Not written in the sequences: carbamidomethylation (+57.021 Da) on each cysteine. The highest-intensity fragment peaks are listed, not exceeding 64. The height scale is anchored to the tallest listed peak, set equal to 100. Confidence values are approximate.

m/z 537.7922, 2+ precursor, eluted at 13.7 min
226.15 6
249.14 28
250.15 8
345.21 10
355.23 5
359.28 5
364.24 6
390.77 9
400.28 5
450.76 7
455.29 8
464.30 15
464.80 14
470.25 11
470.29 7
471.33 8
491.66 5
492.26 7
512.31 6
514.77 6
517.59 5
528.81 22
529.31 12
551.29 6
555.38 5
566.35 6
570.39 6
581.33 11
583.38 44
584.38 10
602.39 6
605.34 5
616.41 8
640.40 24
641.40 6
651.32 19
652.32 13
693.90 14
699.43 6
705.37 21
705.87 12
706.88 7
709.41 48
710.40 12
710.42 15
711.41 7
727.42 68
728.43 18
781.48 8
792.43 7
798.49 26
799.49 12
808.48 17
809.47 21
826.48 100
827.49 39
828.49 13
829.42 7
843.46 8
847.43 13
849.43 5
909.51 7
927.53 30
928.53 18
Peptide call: KVNQIGSVTE
Assignment confidence: secure
Modified residues: none
Precursor error: -1.7 ppm
Matched intensity: 61%
Backbone bonds with an ion: 7 of 9
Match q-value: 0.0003
Termini: one end was not made by the enzyme
Order not fixed by the main ion series: K1-V2, N3-Q4
Annotation:
* 826.48 = b8
* 727.42 = b7
* 709.41 = b7-H2O
* 583.38 = b5
* 827.49 = b8 iso1
* 927.53 = b9
* 249.14 = y2
* 798.49 = a8
* 640.40 = b6
* 528.81 = precursor-H2O++
* 809.47 = b8-NH3
* 728.43 = b7 iso1
* 808.48 = b8-H2O
* 464.30 = b9++
* 847.43 = y8
* 470.25 = b4
* 584.38 = b5 iso1
* 492.26 = y5
* 909.51 = b9-H2O
* 566.35 = b5-NH3
* 641.40 = b6 iso1
* 699.43 = a7
* 605.34 = y6
* 555.38 = a5

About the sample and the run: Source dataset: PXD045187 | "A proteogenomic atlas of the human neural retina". The specimen is from Homo sapiens. Sample conditions: material: neural retina; clinical group: healthy (no visual impairment). Enzyme used for proteolysis: chymotrypsin. For these measurements the instrument was timsTOF Pro 2. Expect fragment mass errors of up to 0.5 m/z.